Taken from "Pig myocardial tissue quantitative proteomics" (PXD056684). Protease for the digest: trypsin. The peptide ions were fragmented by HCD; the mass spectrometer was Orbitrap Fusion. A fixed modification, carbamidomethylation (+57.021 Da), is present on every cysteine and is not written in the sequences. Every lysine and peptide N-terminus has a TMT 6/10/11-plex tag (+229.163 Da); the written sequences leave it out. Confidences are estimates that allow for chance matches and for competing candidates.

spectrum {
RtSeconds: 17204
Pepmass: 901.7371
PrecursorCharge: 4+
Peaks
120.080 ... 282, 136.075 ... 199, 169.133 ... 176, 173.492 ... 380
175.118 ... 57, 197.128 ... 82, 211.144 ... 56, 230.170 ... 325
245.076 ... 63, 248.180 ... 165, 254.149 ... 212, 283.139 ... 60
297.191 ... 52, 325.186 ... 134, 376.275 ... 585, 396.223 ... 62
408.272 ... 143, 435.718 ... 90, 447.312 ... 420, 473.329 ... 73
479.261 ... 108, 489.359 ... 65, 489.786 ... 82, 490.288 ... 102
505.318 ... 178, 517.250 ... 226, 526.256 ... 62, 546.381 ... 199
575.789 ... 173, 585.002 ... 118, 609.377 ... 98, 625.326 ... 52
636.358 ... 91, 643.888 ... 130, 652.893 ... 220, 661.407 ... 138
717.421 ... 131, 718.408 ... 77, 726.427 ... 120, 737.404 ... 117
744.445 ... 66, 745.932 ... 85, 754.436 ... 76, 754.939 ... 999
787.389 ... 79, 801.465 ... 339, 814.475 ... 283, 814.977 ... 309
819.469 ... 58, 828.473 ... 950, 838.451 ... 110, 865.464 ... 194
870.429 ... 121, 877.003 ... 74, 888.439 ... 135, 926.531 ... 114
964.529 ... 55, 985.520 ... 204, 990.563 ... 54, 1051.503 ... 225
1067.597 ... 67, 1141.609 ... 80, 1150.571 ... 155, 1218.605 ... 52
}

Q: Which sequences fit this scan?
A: KLDSLTTSFGFPVGAATLMDEVGM[Oxidation]DVAK (prob. 0.99)

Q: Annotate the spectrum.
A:
120.080,immonium F
169.133,internal PV-CO
197.128,internal PV
230.170,intact tag
245.076,internal DE
254.149,internal PVG
325.186,internal PVGA
376.275,y1+
396.223,internal PVGAA
408.272,b3++
447.312,y2+
546.381,y3+
609.377,b7++
643.888,b8-H2O++
652.893,b8++
661.407,y4+
717.421,b9-H2O++
726.427,b9++
744.445,y5-CH4SO+
745.932,b10-H2O++
754.939,b10++
801.465,y6-CH4SO+
819.469,b11-H2O++
828.473,b11++
865.464,y6+
877.003,b12++
926.531,b13++
964.529,y7+
990.563,b15++
1067.597,b17-H2O++
1150.571,y20++

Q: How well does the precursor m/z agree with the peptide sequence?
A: That is an error of +0.2 ppm, since the calculated m/z is 901.7369.

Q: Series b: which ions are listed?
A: b3, b7, b8, b9, b10, b11, b12, b13 and b15.

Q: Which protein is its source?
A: Trifunctional enzyme subunit alpha, mitochondrial (HADHA, Q29554), residues 570 to 597 (not unique: other genes encoding it, 17).